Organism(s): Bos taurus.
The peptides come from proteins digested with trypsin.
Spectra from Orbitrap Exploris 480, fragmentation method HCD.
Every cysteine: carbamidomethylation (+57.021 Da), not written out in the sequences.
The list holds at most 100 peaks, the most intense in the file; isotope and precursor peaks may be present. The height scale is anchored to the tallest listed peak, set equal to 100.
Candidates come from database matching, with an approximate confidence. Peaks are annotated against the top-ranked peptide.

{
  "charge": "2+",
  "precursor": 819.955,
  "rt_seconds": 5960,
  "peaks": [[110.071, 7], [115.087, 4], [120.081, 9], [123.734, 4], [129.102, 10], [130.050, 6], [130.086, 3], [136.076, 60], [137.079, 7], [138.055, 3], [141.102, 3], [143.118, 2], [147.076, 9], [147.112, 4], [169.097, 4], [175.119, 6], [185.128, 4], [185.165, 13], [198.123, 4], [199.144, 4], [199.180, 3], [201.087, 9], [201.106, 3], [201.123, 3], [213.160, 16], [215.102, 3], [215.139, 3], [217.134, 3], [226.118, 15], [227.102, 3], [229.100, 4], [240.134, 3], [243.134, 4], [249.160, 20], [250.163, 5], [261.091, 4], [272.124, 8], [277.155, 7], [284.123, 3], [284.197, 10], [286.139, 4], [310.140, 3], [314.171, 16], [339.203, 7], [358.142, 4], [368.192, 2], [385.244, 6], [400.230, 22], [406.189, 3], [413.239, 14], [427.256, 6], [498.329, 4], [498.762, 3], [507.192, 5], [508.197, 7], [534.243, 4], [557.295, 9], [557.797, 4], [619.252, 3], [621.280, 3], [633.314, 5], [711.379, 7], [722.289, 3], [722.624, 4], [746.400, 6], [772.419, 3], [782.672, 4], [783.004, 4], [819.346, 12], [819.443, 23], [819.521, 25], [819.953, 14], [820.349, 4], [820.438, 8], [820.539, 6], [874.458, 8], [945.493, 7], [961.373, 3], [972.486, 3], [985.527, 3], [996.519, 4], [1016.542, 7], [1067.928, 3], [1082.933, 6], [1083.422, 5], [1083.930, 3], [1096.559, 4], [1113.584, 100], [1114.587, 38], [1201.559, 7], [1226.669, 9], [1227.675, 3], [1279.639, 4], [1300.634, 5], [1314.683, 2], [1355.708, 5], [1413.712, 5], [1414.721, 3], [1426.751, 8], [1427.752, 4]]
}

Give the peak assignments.
y1 175.119, y3 406.189, y4 534.243, y5 633.314, y6 746.400, y7 874.458, y8 945.493, y10 1113.584, y10²⁺ 557.295, y11 1226.669, y12 1355.708, y13 1426.751, b2 213.160, b3 284.197, b4 413.239, y10-NH3 1096.559, a2 185.165, a4 385.244, prec²⁺ 819.953, internal PAA 240.134, internal LAE 314.171, internal PAAQ 368.192, internal LAEL 427.256, y10²⁺ M+1 557.797, y10 M+1 1114.587, y11 M+1 1227.675, y13 M+1 1427.752

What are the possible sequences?
VLAELPAAQLVQACR [99%]

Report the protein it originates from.
F-box only protein 2 (FBXO2, Q17QK6), residues 59 to 73.

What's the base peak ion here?
The m/z 1113.584 peak is y10, meaning the last 10 residues (PAAQLVQACR), charge 1+.